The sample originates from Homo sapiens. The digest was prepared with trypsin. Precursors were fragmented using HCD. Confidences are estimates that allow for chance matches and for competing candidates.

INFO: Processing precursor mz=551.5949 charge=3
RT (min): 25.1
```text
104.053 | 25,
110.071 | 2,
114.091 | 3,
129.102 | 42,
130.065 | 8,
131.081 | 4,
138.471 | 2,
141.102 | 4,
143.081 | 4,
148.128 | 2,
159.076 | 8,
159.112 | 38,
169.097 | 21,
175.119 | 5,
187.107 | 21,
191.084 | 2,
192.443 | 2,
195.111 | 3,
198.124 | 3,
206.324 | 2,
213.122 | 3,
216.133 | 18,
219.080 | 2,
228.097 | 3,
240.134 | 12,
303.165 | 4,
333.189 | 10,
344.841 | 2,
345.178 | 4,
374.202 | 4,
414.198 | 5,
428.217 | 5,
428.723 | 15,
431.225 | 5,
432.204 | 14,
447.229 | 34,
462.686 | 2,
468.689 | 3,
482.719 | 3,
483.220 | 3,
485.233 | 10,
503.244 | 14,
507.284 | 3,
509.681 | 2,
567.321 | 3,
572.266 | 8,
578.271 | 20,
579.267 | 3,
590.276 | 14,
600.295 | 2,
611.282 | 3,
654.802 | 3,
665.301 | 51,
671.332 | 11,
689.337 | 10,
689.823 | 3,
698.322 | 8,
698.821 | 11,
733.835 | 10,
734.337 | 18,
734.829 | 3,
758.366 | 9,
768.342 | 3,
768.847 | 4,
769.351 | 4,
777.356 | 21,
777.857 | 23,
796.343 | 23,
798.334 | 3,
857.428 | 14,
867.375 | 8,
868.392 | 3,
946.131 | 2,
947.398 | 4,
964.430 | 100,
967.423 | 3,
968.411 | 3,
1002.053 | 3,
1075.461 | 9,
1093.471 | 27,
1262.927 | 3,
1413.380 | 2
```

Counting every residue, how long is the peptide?
It contains 16 residues.

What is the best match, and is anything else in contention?
VSASSKEPAMSMNSAR, almost certain

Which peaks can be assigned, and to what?
175.119 y_1
333.189 y_3
447.229 y_4
578.271 y_5
665.301 y_6
796.343 y_7
867.375 y_8
964.430 y_9
482.719 y_9^2
1093.471 y_10
611.282 y_11^2
654.802 y_12^2
698.322 y_13^2
733.835 y_14^2
777.356 y_15^2
187.107 b_2
345.178 b_4
432.204 b_5
689.337 b_7
857.428 b_9
947.398 y_9-NH3
1075.461 y_10-H2O
768.342 y_15-H2O^2
768.847 y_15-NH3^2
169.097 b_2-H2O
240.134 b_3-H2O
414.198 b_5-H2O
671.332 b_7-H2O
159.112 a_2
131.081 internal SA-CO
159.076 internal SA
191.084 internal MS-CO
198.124 internal SK-H2O
216.133 internal SK
219.080 internal MS
303.165 internal SSK
374.202 internal ASSK
104.053 Imm-M
483.220 y_9^2 isotope
698.821 y_13^2 isotope
734.337 y_14^2 isotope
769.351 y_15-NH3^2 isotope
777.857 y_15^2 isotope